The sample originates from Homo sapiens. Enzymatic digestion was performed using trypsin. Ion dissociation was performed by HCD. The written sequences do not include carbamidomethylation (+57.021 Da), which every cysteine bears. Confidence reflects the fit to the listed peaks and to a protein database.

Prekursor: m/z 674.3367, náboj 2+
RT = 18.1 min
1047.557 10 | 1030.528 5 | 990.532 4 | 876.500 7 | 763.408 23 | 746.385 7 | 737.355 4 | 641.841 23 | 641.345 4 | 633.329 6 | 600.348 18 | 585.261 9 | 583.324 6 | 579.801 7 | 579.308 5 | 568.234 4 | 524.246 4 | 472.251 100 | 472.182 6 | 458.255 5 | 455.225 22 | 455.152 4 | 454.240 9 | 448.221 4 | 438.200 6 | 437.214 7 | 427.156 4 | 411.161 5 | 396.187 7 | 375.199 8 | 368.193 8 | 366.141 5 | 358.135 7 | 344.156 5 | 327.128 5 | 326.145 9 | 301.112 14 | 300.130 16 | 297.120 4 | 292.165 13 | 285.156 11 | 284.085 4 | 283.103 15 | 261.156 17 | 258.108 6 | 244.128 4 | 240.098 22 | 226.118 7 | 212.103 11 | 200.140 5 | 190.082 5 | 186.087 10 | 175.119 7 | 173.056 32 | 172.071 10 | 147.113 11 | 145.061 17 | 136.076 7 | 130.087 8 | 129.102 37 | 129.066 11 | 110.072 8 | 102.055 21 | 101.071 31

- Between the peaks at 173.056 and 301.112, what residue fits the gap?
  A gap of 128.056 fits glutamine (Q), residue mass 128.059.

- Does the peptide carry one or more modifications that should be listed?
  Yes. To be listed: carbamylation on the N-terminus.

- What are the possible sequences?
  (carb)-EQGNIYKPNNK
Probability: 99%

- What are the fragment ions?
  101.071 imm(Q), 102.055 imm(E), 129.102 y1-H2O, 130.087 y1-NH3, 136.076 imm(Y), 145.061 a1, 147.113 y1, 172.071 int GN, 173.056 b1, 186.087 int QG, 212.103 int PN, 244.128 y2-NH3, 261.156 y2, 283.103 b2-H2O, 284.085 b2-NH3, 285.156 int GNI, 292.165 y5-NH3²⁺, 300.130 int QGN, 301.112 b2, 326.145 int PNN, 358.135 b3, 375.199 y3, 448.221 int GNIY, 454.240 y4-H2O, 455.152 b4-NH3, 455.225 y4-NH3, 472.182 b4, 472.251 y4, 568.234 b5-NH3, 579.801 y10-NH3²⁺, 583.324 y5-NH3, 585.261 b5, 600.348 y5, 746.385 y6-NH3, 763.408 y6, 876.500 y7, 990.532 y8, 1030.528 y9-NH3, 1047.557 y9

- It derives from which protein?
  Caveolin-1 (CAV1, Q03135), residues 20 to 30.

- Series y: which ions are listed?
  y1, y2, y3, y4, y5, y6, y7, y8 and y9.

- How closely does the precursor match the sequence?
  The theoretical value, m/z 674.3362, yields a relative error of +0.7 ppm.

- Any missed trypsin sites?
  No missed cleavages.